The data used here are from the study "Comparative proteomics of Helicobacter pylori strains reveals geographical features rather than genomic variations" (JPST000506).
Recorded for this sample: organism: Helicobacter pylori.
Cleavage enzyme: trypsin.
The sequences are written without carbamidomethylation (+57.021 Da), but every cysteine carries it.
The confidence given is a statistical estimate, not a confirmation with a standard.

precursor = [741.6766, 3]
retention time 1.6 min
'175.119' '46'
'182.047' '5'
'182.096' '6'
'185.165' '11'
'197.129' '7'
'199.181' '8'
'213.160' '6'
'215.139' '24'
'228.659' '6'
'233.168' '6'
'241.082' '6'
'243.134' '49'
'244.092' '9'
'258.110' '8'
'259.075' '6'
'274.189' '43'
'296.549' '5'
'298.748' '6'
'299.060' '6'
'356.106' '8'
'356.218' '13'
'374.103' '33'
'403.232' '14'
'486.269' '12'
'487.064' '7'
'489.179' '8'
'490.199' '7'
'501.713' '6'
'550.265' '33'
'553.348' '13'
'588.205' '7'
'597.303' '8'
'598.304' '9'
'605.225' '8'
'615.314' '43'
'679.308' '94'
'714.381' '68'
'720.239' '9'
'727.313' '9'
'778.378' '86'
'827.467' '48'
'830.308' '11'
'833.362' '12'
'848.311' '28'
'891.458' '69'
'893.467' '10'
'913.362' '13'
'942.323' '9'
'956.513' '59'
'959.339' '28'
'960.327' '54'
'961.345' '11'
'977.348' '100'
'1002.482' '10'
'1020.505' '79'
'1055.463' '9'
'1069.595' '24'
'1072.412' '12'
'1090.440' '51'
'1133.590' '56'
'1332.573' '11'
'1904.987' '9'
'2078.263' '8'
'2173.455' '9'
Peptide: QDM[Oxidation]VDDQELLELVEM[Oxidation]EVR
ID confidence: 99%
Other candidates: n/a
Modifications: oxidation on M3 and oxidation on M15 | Calculated monoisotopic mass: 2222.0083 Da | Matched intensity: 85% | Bond coverage: 14 of 17 | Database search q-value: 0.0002 | Source protein: Elongation factor Tu (tuf, P56003) | Location: 138-155 | Taxon: Helicobacter pylori
Annotated peaks:
175.119  y1
185.165  LV-28 internal
213.160  LV internal
215.139  EL-28 internal
243.134  EL internal
244.092  b2
258.110  QE internal
274.189  y2
356.218  ELL internal
374.103  b3-17
403.232  y3
486.269  y4-64
490.199  b4
550.265  y4
588.205  b5-17
605.225  b5
615.314  y5-64
679.308  y5
714.381  y6-64
778.378  y6
827.467  y7-64
830.308  b7-18
848.311  b7
891.458  y7
913.362  b8-64
956.513  y8-64
959.339  b8-18
960.327  b8-17
977.348  b8
1002.482  y8-18
1020.505  y8
1069.595  y9-64
1072.412  b9-18
1090.440  b9
1133.590  y9
1332.573  b11